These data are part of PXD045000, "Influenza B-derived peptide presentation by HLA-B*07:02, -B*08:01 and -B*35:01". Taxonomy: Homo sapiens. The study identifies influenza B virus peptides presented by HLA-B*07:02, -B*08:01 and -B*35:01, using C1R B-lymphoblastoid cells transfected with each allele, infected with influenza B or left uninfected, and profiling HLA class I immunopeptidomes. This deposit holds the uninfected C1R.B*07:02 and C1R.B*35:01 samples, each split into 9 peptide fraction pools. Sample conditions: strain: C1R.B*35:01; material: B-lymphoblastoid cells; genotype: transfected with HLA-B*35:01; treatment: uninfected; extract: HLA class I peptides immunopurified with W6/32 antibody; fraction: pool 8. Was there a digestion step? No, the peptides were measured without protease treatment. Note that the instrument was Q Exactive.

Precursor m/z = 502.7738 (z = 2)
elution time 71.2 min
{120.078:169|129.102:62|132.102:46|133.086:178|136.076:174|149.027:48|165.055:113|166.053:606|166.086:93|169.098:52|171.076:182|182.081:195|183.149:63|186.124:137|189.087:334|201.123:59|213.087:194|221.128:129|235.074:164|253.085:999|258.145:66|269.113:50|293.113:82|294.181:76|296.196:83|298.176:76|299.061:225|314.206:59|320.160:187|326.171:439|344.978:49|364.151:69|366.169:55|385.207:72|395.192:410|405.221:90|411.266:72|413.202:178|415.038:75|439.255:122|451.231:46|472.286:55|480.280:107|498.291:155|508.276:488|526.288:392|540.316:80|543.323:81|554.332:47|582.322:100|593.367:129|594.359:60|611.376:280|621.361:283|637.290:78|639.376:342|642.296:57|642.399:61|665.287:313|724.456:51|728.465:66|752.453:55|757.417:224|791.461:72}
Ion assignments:
y1 +M(+15.99)	166.05
y2 +S	253.09
y3 +I	366.17
b3 +LPD	326.17
b4 +L	439.26
b5 +S	526.29
b6 +I	639.38
b7 +I	752.45
y2-CH4SO	189.09
y2-H2O	235.07
b5-H2O	508.28
b6-H2O	621.36
a2	183.15
a3	298.18
a5	498.29
a6	611.38
a7	724.46
int LS	201.12
int PD	213.09
int LSI-H2O	296.20
int LSI	314.21
int PDLS	413.20
Sequence: LPDLSIISM(+15.99) [fairly high]; else PDLSIISM(+15.99)L [very low]
Share of listed intensity explained: 54%; Cleavages seen: 6 of 8; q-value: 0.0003; Stretches of unproven order: L1-D3